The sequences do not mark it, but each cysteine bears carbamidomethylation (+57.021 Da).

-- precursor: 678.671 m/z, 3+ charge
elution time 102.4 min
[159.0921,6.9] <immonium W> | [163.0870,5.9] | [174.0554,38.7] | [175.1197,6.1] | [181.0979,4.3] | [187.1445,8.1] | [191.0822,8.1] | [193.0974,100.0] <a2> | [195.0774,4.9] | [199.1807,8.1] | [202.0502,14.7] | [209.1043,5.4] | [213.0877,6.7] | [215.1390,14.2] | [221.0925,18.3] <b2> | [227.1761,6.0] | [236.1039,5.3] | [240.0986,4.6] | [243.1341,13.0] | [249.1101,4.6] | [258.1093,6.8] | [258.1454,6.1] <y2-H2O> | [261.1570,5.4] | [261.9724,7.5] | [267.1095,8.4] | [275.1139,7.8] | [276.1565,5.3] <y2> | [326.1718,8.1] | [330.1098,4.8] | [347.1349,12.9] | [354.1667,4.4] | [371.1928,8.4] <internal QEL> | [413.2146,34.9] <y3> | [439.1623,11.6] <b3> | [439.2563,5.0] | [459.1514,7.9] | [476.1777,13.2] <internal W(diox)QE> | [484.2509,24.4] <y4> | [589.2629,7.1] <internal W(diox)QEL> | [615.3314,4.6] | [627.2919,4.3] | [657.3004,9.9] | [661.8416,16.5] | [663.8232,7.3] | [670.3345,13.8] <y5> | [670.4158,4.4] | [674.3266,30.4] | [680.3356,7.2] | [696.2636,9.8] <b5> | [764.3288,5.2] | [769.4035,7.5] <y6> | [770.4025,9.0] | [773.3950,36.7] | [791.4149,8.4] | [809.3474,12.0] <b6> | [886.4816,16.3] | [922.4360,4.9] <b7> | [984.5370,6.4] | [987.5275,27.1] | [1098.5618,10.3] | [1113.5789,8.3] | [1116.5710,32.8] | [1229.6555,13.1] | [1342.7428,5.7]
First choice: GYW(diox)QELIETLVWAHEK
Match confidence: 90%
Also possible: n/a
PTMs: dioxidation on W3
Explained intensity: 36%
Cleavages seen: 10 of 15
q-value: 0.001
Protein match: Photosystem I P700 chlorophyll a apoprotein A2 (psaB, P09144)
Protein's organism: Chlamydomonas reinhardtii
Order not shown by the fragments: G1-Y2, Q4-E5, E8-L10, E15-K16

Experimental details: Material from Chlamydomonas reinhardtii was analysed. The study examines how the LHC-like protein LHL4, induced by UV-B and blue light photoreceptor signalling in Chlamydomonas reinhardtii, protects photosystem II under light stress. Crosslinking mass spectrometry was applied to LHL4-containing blue native gel bands from thylakoids to map its interaction with monomeric photosystem II core complexes. Proteins were cut into peptides with trypsin. The mass spectrometer was Orbitrap Exploris 480.